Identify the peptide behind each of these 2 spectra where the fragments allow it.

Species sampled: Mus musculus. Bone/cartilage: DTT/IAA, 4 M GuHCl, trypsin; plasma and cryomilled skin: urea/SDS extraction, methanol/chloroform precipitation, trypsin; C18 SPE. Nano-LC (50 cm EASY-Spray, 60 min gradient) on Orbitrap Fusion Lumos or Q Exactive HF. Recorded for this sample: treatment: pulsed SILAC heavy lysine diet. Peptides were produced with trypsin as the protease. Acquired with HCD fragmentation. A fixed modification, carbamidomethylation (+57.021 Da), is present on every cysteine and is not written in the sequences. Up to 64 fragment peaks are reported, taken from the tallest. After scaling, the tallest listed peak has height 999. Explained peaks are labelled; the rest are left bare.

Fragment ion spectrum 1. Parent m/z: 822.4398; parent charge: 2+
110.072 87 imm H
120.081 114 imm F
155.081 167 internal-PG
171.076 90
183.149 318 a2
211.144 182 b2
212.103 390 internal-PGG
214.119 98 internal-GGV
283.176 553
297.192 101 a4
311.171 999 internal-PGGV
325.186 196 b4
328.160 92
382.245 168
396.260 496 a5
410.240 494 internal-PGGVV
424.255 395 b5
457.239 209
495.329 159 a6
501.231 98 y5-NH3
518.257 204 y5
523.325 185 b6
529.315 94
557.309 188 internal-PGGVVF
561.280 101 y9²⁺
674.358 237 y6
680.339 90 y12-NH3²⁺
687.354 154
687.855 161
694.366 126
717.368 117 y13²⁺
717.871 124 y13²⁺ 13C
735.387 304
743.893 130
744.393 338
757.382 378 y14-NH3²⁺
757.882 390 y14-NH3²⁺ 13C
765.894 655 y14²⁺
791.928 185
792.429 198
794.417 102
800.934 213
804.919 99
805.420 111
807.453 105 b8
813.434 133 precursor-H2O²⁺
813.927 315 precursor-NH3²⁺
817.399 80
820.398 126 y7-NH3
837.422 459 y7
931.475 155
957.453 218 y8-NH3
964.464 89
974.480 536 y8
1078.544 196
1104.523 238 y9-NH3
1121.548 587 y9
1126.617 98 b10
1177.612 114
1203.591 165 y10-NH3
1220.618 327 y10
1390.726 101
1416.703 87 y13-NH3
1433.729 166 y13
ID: LPGGVVFHYRPGSTR[Deamidated]
Probability correct: 0.30
Lower-ranked matches: other, 0.70

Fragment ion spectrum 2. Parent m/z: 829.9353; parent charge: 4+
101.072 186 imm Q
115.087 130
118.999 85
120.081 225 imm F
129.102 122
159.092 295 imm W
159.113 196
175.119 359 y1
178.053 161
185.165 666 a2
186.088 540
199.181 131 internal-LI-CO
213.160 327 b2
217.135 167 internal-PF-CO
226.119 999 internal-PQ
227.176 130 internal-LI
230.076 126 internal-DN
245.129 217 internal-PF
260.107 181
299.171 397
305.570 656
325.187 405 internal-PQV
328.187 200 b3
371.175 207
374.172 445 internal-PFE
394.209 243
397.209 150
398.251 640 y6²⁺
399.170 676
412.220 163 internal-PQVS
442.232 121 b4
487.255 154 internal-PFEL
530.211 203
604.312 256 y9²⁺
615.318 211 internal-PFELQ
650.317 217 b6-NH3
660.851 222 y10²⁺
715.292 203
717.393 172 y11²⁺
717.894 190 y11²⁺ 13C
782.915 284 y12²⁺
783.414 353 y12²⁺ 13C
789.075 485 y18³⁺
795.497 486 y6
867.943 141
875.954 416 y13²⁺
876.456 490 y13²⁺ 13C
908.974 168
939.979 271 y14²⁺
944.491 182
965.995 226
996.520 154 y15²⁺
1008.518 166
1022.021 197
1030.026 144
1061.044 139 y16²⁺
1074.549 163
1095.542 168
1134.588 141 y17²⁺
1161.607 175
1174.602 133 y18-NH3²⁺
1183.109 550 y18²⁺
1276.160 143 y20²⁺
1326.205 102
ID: LVDNPQVSVPFELQWMLIHCDPLRPR[Deamidated]R
Probability correct: 0.65
Lower-ranked matches: LVDNPQVSVPFELQWMLIHCDPLR[Deamidated]PRR, 0.20; other, 0.15
Same sequence; the site is what is uncertain.
Protein match: Collagen alpha-1(IX) chain (Col9a1, Q05722)